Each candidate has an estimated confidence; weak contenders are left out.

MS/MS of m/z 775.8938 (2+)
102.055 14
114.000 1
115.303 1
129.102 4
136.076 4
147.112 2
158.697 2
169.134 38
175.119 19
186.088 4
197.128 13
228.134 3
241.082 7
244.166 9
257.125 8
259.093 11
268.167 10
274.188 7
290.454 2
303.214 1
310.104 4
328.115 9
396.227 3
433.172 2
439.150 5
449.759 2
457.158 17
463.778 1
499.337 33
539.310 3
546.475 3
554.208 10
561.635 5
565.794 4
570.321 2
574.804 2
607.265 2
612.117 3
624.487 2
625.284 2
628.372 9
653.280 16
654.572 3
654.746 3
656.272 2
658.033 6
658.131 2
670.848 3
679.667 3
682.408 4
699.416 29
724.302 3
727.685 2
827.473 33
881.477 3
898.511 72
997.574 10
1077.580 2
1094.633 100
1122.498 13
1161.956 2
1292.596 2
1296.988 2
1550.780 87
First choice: [Gln->pyro-Glu]-QSEEPVAQAEPVKR
Assignment confidence: 98%
Close rivals: none found
Modifications: cyclisation to pyroglutamate on the N-terminus
Molecular formula: C66H107N19O24
Calculated mass: 1549.7736 Da
Precursor error: -0.4 ppm
Cleavages seen: 10 of 13
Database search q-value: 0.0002
Ion assignments:
102.055 14 immonium E
114.000 1 ?
115.303 1 ?
129.102 4 ?
136.076 4 ?
147.112 2 ?
158.697 2 ?
169.134 38 internal PV-28
175.119 19 y1
186.088 4 ?
197.128 13 internal PV
228.134 3 ?
241.082 7 internal EE-18
244.166 9 ?
257.125 8 ?
259.093 11 internal EE
268.167 10 internal PVA
274.188 7 ?
290.454 2 ?
303.214 1 y2
310.104 4 b3-18
328.115 9 b3
396.227 3 internal PVAQ
433.172 2 ?
439.150 5 b4-18
449.759 2 y8^2
457.158 17 b4
463.778 1 ?
499.337 33 y4
539.310 3 y10-17^2
546.475 3 ?
554.208 10 b5
561.635 5 ?
565.794 4 ?
570.321 2 ?
574.804 2 ?
607.265 2 ?
612.117 3 ?
624.487 2 ?
625.284 2 a6
628.372 9 y5
653.280 16 b6
654.572 3 ?
654.746 3 ?
656.272 2 ?
658.033 6 ?
658.131 2 ?
670.848 3 ?
679.667 3 ?
682.408 4 ?
699.416 29 y6
724.302 3 ?
727.685 2 ?
827.473 33 y7
881.477 3 y8-17
898.511 72 y8
997.574 10 y9
1077.580 2 ?
1094.633 100 y10
1122.498 13 ?
1161.956 2 ?
1292.596 2 ?
1296.988 2 ?
1550.780 87 prec

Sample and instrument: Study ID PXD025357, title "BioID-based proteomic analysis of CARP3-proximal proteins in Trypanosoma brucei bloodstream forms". The sample material stems from Trypanosoma brucei. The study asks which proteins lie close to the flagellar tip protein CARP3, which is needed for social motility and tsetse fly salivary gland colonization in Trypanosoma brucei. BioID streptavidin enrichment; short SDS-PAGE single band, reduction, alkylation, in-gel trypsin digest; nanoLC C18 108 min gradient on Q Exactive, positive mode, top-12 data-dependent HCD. The peptides result from digestion with trypsin. Tandem mass spectra were obtained on Q Exactive. Fragments with a clear isotope pattern were recalculated as singly charged ions.